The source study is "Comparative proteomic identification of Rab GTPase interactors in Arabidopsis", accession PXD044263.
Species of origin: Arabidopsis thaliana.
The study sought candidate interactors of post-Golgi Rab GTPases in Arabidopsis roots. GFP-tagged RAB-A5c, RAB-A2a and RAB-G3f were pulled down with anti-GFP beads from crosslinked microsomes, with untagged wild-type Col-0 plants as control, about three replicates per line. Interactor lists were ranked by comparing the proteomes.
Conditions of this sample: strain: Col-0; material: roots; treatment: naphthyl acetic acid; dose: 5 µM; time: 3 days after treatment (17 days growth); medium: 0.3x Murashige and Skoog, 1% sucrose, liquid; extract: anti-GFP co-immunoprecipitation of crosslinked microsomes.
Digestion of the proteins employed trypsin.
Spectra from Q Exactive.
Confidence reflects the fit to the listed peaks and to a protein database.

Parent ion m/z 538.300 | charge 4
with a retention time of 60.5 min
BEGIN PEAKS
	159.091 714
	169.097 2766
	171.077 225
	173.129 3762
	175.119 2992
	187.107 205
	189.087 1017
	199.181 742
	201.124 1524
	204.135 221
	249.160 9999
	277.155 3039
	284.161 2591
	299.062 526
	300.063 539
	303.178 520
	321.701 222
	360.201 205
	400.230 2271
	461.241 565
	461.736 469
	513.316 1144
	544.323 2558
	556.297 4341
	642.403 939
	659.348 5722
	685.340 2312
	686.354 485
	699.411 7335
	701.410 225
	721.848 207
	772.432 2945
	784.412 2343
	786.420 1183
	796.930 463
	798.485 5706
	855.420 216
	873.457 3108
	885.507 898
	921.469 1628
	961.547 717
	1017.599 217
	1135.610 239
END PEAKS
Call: YIPAIKETVTIHVEPHFR 90%
Mods: none
Matched intensity: 45%
Observed mass: 2149.171 Da
Fragment ions:
175.119: y1+ +R
556.297: y4+ +PHF
685.340: y5+ +E
784.412: y6+ +V
921.469: y7+ +H
461.241: y7++
1135.610: y9+ +TI
796.930: y13++
277.155: b2+ +YI
249.160: a2+
169.097: int PA
173.129: int TV-CO
201.124: int TV